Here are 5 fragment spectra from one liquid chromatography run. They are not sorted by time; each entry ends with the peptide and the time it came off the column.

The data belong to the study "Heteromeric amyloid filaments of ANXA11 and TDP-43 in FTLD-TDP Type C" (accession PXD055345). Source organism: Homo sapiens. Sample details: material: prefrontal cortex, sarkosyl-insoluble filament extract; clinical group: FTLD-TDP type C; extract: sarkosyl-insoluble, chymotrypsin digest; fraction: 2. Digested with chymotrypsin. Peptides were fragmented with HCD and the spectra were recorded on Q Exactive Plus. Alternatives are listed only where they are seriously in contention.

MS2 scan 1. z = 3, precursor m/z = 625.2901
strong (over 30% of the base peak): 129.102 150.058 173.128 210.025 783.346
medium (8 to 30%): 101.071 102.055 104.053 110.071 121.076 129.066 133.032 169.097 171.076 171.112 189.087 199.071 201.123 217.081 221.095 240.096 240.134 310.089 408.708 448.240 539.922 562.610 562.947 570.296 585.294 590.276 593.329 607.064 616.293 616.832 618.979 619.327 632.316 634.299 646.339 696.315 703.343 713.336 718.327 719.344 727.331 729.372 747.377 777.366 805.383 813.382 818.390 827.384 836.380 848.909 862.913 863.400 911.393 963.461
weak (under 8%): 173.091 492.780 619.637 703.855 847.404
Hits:
- SLKESTTSEQSARM[Oxidation]TAM (confidence 0.99)
Peak annotations:
| m/z | ion |
|---|---|
| 150.06 | y(1) |
| 221.10 | y(2) |
| 696.32 | y(6) |
| 783.35 | y(7) |
| 201.12 | b(2) |
| 646.34 | b(6) |
| 963.46 | b(9) |
| 703.34 | b(13)++ |
| 827.38 | b(15)++ |
| 862.91 | b(16)++ |
| 632.32 | y(6)-CH4SO |
| 719.34 | y(7)-CH4SO |
| 847.40 | y(8)-CH4SO |
| 729.37 | b(7)-H2O |
| 408.71 | b(8)-H2O++ |
| 616.29 | b(12)-H2O++ |
| 818.39 | b(15)-H2O++ |
| 173.13 | a(2) |
| 101.07 | Q immonium |
| 102.06 | E immonium |
| 104.05 | M immonium |
tR = 23.6 min

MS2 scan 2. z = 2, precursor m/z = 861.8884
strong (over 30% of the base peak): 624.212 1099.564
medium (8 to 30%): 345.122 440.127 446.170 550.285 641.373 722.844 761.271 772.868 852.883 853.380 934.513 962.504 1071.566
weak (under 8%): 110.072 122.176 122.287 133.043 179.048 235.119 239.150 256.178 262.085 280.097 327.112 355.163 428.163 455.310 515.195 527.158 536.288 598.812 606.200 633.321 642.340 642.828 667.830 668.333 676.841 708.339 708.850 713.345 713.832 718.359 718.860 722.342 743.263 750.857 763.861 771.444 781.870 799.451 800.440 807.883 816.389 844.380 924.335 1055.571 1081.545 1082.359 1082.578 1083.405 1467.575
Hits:
- VRAKADSAYHPSC[Carbamidomethyl]TC[Carbamidomethyl] (confidence 0.99)
Peak annotations:
| m/z | ion |
|---|---|
| 179.05 | y(1) |
| 280.10 | y(2) |
| 440.13 | y(3) |
| 527.16 | y(4) |
| 624.21 | y(5) |
| 761.27 | y(6) |
| 924.34 | y(7) |
| 256.18 | b(2) |
| 455.31 | b(4) |
| 641.37 | b(6) |
| 962.50 | b(9) |
| 1099.56 | b(10) |
| 550.29 | b(10)++ |
| 598.81 | b(11)++ |
| 722.34 | b(13)++ |
| 772.87 | b(14)++ |
| 262.09 | y(2)-H2O |
| 606.20 | y(5)-H2O |
| 743.26 | y(6)-H2O |
| 239.15 | b(2)-NH3 |
| 1081.55 | b(10)-H2O |
| 633.32 | b(12)-H2O++ |
| 713.35 | b(13)-H2O++ |
| 713.83 | b(13)-NH3++ |
| 763.86 | b(14)-H2O++ |
| 934.51 | a(9) |
| 1071.57 | a(10) |
| 852.88 | precursor-H2O++ |
| 853.38 | precursor-NH3++ |
| 235.12 | internal HP |
| 327.11 | internal PSC[Carbamidomethyl]-H2O |
| 345.12 | internal PSC[Carbamidomethyl] |
| 446.17 | internal PSC[Carbamidomethyl]T |
| 110.07 | H immonium |
| 133.04 | C(cam) immonium |
| 722.84 | b(13)++ 13C |
tR = 14.2 min

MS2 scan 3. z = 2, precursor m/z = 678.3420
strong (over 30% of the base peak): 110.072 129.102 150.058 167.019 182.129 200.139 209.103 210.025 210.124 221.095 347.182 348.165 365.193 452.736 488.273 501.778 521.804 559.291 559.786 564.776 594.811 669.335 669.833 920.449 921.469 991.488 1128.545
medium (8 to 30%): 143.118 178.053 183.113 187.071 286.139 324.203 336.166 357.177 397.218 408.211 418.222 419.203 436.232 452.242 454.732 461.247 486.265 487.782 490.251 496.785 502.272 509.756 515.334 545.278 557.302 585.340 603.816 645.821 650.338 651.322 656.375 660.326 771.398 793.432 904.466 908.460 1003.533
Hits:
- QVHAGSAKAAVDAM (confidence 0.99)
Peak annotations:
| m/z | ion |
|---|---|
| 150.06 | y(1) |
| 221.10 | y(2) |
| 920.45 | y(10) |
| 991.49 | y(11) |
| 1128.55 | y(12) |
| 564.78 | y(12)++ |
| 365.19 | b(3) |
| 436.23 | b(4) |
| 651.32 | b(7) |
| 461.25 | b(10)++ |
| 603.82 | b(13)++ |
| 210.12 | b(2)-H2O |
| 347.18 | b(3)-H2O |
| 348.17 | b(3)-NH3 |
| 418.22 | b(4)-H2O |
| 419.20 | b(4)-NH3 |
| 904.47 | b(10)-NH3 |
| 452.24 | b(10)-H2O++ |
| 452.74 | b(10)-NH3++ |
| 1003.53 | b(11)-NH3 |
| 501.78 | b(11)-H2O++ |
| 502.27 | b(11)-NH3++ |
| 559.29 | b(12)-H2O++ |
| 559.79 | b(12)-NH3++ |
| 594.81 | b(13)-H2O++ |
| 200.14 | a(2) |
| 669.34 | precursor-H2O++ |
| 669.83 | precursor-NH3++ |
| 187.07 | internal DA |
| 209.10 | internal HA |
| 286.14 | internal AVD |
| 357.18 | internal AAVD |
| 110.07 | H immonium |
tR = 30.1 min

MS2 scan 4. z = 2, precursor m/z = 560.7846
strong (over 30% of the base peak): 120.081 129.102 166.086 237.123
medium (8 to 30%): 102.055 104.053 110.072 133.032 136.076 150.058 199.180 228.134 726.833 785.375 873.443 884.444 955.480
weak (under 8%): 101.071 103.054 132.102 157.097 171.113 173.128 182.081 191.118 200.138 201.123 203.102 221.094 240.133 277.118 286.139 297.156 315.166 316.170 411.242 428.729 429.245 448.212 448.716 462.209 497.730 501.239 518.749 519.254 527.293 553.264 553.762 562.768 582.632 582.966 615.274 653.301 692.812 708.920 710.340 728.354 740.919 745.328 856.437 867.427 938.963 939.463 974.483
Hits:
- AKN[Deamidated]GQDLGVAF (confidence 0.95)
Peak annotations:
| m/z | ion |
|---|---|
| 166.09 | y(1) |
| 237.12 | y(2) |
| 200.14 | b(2) |
| 315.17 | b(3) |
| 615.27 | b(6) |
| 728.35 | b(7) |
| 785.38 | b(8) |
| 884.44 | b(9) |
| 955.48 | b(10) |
| 297.16 | b(3)-H2O |
| 710.34 | b(7)-H2O |
| 867.43 | b(9)-NH3 |
| 129.10 | internal GV-CO |
| 157.10 | internal GV |
| 171.11 | internal LG |
| 228.13 | internal GVA |
| 286.14 | internal DLG |
| 101.07 | Q immonium |
| 120.08 | F immonium |
tR = 65.4 min

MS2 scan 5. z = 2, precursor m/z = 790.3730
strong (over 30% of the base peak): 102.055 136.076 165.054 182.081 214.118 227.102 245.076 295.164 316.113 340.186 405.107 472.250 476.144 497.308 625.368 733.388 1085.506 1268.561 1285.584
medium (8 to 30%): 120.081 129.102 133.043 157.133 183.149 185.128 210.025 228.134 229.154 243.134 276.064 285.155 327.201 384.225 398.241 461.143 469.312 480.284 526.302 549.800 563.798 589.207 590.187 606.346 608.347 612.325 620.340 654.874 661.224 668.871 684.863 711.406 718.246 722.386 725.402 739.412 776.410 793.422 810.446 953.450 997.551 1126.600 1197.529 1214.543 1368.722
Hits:
- VNLGLQNAC[Carbamidomethyl]DEAIY (confidence 0.99)
Peak annotations:
| m/z | ion |
|---|---|
| 182.08 | y(1) |
| 295.16 | y(2) |
| 214.12 | b(2) |
| 327.20 | b(3) |
| 384.23 | b(4) |
| 497.31 | b(5) |
| 625.37 | b(6) |
| 739.41 | b(7) |
| 810.45 | b(8) |
| 1085.51 | b(10) |
| 1214.54 | b(11) |
| 1285.58 | b(12) |
| 480.28 | b(5)-NH3 |
| 608.35 | b(6)-NH3 |
| 722.39 | b(7)-NH3 |
| 793.42 | b(8)-NH3 |
| 953.45 | b(9)-NH3 |
| 1197.53 | b(11)-NH3 |
| 1268.56 | b(12)-NH3 |
| 469.31 | a(5) |
| 157.13 | internal AI-CO |
| 185.13 | internal AI |
| 228.13 | internal NL |
| 245.08 | internal DE |
| 276.06 | internal C[Carbamidomethyl]D |
| 285.16 | internal NLG |
| 316.11 | internal DEA |
| 398.24 | internal NLGL |
| 405.11 | internal C[Carbamidomethyl]DE |
| 461.14 | internal NAC[Carbamidomethyl]D |
| 476.14 | internal AC[Carbamidomethyl]DE |
| 102.06 | E immonium |
| 133.04 | C(cam) immonium |
| 136.08 | Y immonium |
tR = 89.7 min